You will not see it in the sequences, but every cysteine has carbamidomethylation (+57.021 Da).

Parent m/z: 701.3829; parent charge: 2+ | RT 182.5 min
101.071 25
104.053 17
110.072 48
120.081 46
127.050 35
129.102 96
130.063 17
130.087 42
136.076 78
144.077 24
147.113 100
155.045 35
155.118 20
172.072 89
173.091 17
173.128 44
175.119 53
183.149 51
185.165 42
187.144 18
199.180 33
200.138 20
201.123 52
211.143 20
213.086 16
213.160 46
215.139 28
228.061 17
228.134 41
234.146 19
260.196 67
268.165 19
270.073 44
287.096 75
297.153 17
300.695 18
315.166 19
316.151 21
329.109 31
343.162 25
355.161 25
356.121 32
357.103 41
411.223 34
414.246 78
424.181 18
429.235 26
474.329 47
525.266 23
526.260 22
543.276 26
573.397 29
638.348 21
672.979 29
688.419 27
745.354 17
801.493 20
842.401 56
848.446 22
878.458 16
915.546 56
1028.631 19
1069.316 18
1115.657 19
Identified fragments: y1 147.11, y2 260.20, y4 474.33, y5 573.40, y6 688.42, y7 801.49, y8 915.55, y9 1028.63, y10 1115.66, b2 172.07, b3 287.10, y1-H2O 129.10, y1-NH3 130.09, b2-NH3 155.05, b3-NH3 270.07, b4-H2O 356.12, b4-NH3 357.10, a2 144.08, internal-SLN-H2O 297.15, internal-SLN 315.17, internal-DSL 316.15, internal-NID 343.16, internal-IDVT 429.24
Best hit: NGDSLNIDVTIIK - 0.99
Modified residues: none
Molecular formula: C60H104N16O22
Calculated monoisotopic mass: 1400.7511 Da
Error: +0.1 ppm
Explained intensity: 43%
Bonds covered: 10 of 12
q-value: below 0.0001
Species: Bordetella bronchiseptica
Neutral mass: 1400.751 Da
Order taken from the database: N1-G2, T10-I11

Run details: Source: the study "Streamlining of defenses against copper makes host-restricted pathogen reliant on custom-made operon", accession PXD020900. The sample was sourced from Bordetella bronchiseptica. Sample conditions: material: cells; medium: Stainer-Scholte medium. Enzymatic digestion was performed using trypsin. Tandem mass spectra were obtained on Q Exactive.